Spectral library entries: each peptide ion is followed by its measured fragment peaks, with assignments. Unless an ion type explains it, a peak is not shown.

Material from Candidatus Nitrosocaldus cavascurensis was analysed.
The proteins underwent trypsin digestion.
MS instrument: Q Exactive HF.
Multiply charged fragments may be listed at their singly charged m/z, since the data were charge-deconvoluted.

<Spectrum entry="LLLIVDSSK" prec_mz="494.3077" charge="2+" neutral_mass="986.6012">
<productMz>72.0813 84.0812 86.0968 129.1023 130.0863 147.1127 185.1653 199.1805 213.1601 227.1753 234.1447 302.1342 303.1674 321.1765 326.2434 328.1838 340.2592 418.1919 436.2035 441.2704 517.2613 535.2717 630.3447 648.3558 743.4315 761.4395 874.5241</productMz>
<height>28 28 1000 48 13 40 12 784 14 493 52 16 16 160 16 18 81 16 160 24 29 371 12 349 19 657 102</height>
<label>"imm(V)" "imm(K-NH3)" "imm(L/I)" "y1-H2O" "y1-NH3" "y1" "int(IV-CO)" "a2" "int(IV)" "b2" "y2" "int(VDS)" "y3-H2O" "y3" "int(LIV)" "int(IVD)" "b3" "y4-H2O" "y4" "int(LIVD)" "y5-H2O" "y5" "y6-H2O" "y6" "y7-H2O" "y7" "y8"</label>
</Spectrum>
Assignment confidence: confident, 99%

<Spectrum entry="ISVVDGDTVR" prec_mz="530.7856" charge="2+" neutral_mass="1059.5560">
<productMz>74.0607 86.0970 159.1128 169.0973 171.1494 173.1288 175.1192 183.1130 187.1080 199.1440 201.1236 215.1031 282.1813 300.1918 375.2348 490.2607 547.2836 662.3094 761.3785 860.4476 947.4812</productMz>
<height>52 1000 80 29 148 210 143 100 92 58 274 25 267 67 186 23 384 672 720 371 389</height>
<label>"imm(T)" "imm(L/I)" "int(SV-CO)" "int(SV-H2O)" "int(VV-CO)" "a2" "y1" "b2-H2O" "int(SV)" "int(VV)" "b2" "int(VD)" "b3-H2O" "b3" "y3" "y4" "y5" "y6" "y7" "y8" "y9"</label>
</Spectrum>
Assignment confidence: confident, 99%

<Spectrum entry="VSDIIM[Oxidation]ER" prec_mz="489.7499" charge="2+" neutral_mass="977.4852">
<productMz>72.0813 86.0968 102.0552 159.1127 169.0973 175.1189 187.1076 203.0666 259.0739 277.0859 284.1240 302.1344 304.1616 316.1509 387.1987 451.1964 500.2823 564.2799 613.3662 677.3627 728.3928 792.3906 815.4237 861.4143 879.4229</productMz>
<height>1000 245 15 219 25 105 172 22 30 16 98 138 32 22 32 93 127 250 97 121 254 242 237 39 316</height>
<label>"imm(V)" "imm(L/I)" "imm(E)" "a2" "b2-H2O" "y1" "b2" "int(SD)" "int(M[Oxidation]E-H2O)" "int(M[Oxidation]E)" "b3-H2O" "b3" "y2" "int(SDI)" "y3-CH4SO" "y3" "y4-CH4SO" "y4" "y5-CH4SO" "y5" "y6-CH4SO" "y6" "y7-CH4SO" "y7-H2O" "y7"</label>
</Spectrum>
Assignment confidence: confident, 99%